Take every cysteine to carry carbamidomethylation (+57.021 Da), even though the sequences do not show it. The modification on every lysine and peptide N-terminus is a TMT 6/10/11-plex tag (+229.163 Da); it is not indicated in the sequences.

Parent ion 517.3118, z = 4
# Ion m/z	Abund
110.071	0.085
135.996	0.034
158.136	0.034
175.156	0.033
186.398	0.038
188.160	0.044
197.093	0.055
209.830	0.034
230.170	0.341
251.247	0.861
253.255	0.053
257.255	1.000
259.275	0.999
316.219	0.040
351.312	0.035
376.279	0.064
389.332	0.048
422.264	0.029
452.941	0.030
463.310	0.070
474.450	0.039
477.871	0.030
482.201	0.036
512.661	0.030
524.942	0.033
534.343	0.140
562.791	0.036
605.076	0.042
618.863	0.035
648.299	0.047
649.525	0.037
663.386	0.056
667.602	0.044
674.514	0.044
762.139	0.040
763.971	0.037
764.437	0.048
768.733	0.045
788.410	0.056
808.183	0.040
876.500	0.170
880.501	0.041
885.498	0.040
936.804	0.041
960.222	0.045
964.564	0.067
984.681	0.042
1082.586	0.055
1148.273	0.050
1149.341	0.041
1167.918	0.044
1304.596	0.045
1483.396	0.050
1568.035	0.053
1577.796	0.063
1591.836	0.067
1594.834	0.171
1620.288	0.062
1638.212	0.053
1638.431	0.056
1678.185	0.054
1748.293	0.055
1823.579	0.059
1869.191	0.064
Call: NKEDKTEASK (0.90)
Modified residues: only the fixed ones | Chemical formula: C78[13C]16H160N18[15N]4O28 | Precursor error: -0.5 ppm | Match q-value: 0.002 | Protein: Major vault protein (MGAL_10B062589, A0A8B6C847) | Taxon: Mytilus galloprovincialis | Neutral mass: 2065.218 Da | Residues whose order the peaks leave open: N1-E3, D4-K5
Peaks accounted for:
230.170,cleaved tag
534.343,y3
463.310,y2
376.279,y1
663.386,y4
764.437,y5
316.219,a1
618.863,y7(2+)

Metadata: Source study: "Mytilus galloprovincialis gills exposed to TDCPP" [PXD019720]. Sample organism: Mytilus galloprovincialis. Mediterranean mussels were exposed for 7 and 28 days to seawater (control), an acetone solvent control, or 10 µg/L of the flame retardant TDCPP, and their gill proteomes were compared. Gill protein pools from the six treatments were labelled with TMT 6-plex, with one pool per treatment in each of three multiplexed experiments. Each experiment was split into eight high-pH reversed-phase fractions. Recorded for this sample: run type: fraction series; material: gills; mixed conditions: control, solvent control (acetone) and TDCPP 10 µg/L at 7 and 28 days; extract: high pH reversed-phase peptide fraction; fraction: fraction 4. The protein sample was treated with trypsin for digestion. Instrument: LTQ Orbitrap Elite.